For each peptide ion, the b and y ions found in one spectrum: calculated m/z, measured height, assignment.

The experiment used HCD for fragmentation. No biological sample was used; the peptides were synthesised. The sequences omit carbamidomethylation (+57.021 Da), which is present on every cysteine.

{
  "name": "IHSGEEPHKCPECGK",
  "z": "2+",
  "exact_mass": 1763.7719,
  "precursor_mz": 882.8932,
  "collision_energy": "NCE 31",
  "mass_to_charge": [251.150,338.182,364.165,524.246,590.260,653.289,750.291,757.822,781.330,809.840,826.351,878.386,887.401,1015.496,1112.498,1175.526,1241.540,1370.583,1401.622,1427.604,1514.636],
  "I": [100,27,31,22,60,58,57,82,16,12,72,21,20,45,61,11,13,12,11,24,59],
  "ann": ["b2","b3","y3","b5","y5","b6","y6","y13^2+","b13^2+","b14^2+","y14^2+","y7","b8","b9","y9","b10","y10","y11","b12","y12","y13"]
}

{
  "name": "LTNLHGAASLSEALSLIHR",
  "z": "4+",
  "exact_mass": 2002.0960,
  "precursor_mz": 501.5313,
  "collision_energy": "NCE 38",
  "mass_to_charge": [175.119,213.135,215.139,269.677,312.178,313.193,329.182,369.735,425.262,433.230,538.346,579.325,625.378,636.346,707.383,738.462,778.421,809.499,865.453,938.542,978.537,1025.574],
  "I": [32,2,6,2,23,6,4,3,37,2,27,4,100,3,5,37,6,26,11,12,2,12],
  "ann": ["y1","y3^2+","b2","y4^2+","y2","y5^2+","b3","y6^2+","y3","b9^2+","y4","b5","y5","b6","b7","y6","b8","y7","b9","y8","b10","y9"]
}

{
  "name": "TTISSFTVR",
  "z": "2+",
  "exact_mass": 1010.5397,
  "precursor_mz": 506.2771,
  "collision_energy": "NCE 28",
  "mass_to_charge": [203.103,274.187,316.187,375.235,403.219,405.229,522.303,609.336,696.367,809.452,910.499],
  "I": [32,1,2,4,2,4,10,29,100,66,3],
  "ann": ["b2","y2","b3","y3","b4","y7^2+","y4","y5","y6","y7","y8"]
}

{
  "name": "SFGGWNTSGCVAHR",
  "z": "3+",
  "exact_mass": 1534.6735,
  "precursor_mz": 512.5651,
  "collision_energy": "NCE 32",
  "mass_to_charge": [175.119,235.108,241.645,292.129,312.178,321.661,349.151,350.171,383.215,393.687,444.211,482.283,501.233,535.230,594.272,622.783,649.273,651.294,699.336,724.828,786.368,887.415,1001.458,1187.537],
  "I": [25,41,1,7,26,3,2,5,40,6,11,20,29,2,13,15,1,100,67,3,90,54,40,1],
  "ann": ["y1","b2","y4^2+","b3","y2","y5^2+","b4","y6^2+","y3","y7^2+","y8^2+","y4","y9^2+","b5","y10^2+","y11^2+","b6","y12^2+","y6","y13^2+","y7","y8","y9","y10"]
}

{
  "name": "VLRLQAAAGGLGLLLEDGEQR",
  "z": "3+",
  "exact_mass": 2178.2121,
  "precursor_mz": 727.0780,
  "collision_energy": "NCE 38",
  "mass_to_charge": [175.119,213.160,303.178,305.705,341.224,369.261,376.742,412.261,432.220,440.772,469.283,482.345,489.242,525.825,554.335,604.269,610.404,667.419,681.441,733.311,752.478,823.515,846.395,880.536,937.558,959.479,1050.642,1072.563,1107.663,1129.585,1220.747,1333.831,1356.712],
  "I": [29,2,31,2,4,4,4,2,4,5,17,3,100,3,8,50,7,2,10,78,14,13,100,10,85,51,7,9,79,22,24,5,1],
  "ann": ["y1","b2","y2","b5^2+","b6^2+","b3","b7^2+","b8^2+","y3","b9^2+","b10^2+","b4","y4","b11^2+","b12^2+","y5","b5","b14^2+","b6","y6","b7","b8","y7","b9","b10","y8","b11","y9","b12","y10","b13","b14","y13"]
}